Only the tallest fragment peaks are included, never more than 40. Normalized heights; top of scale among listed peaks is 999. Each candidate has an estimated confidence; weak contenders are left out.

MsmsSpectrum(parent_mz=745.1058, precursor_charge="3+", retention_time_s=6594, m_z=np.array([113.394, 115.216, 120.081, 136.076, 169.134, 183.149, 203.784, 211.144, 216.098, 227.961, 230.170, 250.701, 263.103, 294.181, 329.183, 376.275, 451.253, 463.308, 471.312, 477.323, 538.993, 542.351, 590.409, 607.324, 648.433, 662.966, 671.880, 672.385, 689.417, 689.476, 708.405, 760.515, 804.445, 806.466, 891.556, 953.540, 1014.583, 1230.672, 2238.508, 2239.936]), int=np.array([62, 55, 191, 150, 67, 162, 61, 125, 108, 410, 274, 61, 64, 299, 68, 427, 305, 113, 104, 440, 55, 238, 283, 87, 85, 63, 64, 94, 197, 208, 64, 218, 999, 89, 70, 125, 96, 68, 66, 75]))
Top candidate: (+229.16)-QLAFDPLTNLMAVITK(+229.16) - 0.99
PTMs: a TMT 6/10/11-plex tag on the N-terminus and a TMT 6/10/11-plex tag on K16; Chemical formula: C97[13C]8H175N21[15N]2O27S; Error: -0.1 ppm; Bond coverage: 11 of 15; Protein: LD30416p (l(2)05287, Q95RG7); Location: 810-825; Protein's organism: Drosophila melanogaster
Peaks accounted for: 120.081 -> imm. F; 183.149 -> internal-PL-CO; 211.144 -> internal-PL; 216.098 -> internal-TN; 230.170 -> cleaved tag; 263.103 -> internal-FD; 329.183 -> internal-LTN; 376.275 -> y1; 471.312 -> b2; 477.323 -> y2; 542.351 -> b3; 590.409 -> y3; 672.385 -> b4-NH3; 689.417 -> b4; 689.476 -> y4; 760.515 -> y5; 804.445 -> b5; 891.556 -> y6; 1014.583 -> b7

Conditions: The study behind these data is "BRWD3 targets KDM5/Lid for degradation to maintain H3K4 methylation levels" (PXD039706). Sample species: Drosophila melanogaster. The sample: material: embryos; time: 18-24 h after egg laying; extract: anti-HA immunoprecipitation; mixed conditions: BRWD3-HA IP and Oregon-R control IP, 3 replicates each. The enzyme used for digestion was trypsin. Instrument and fragmentation method: Orbitrap Fusion, HCD.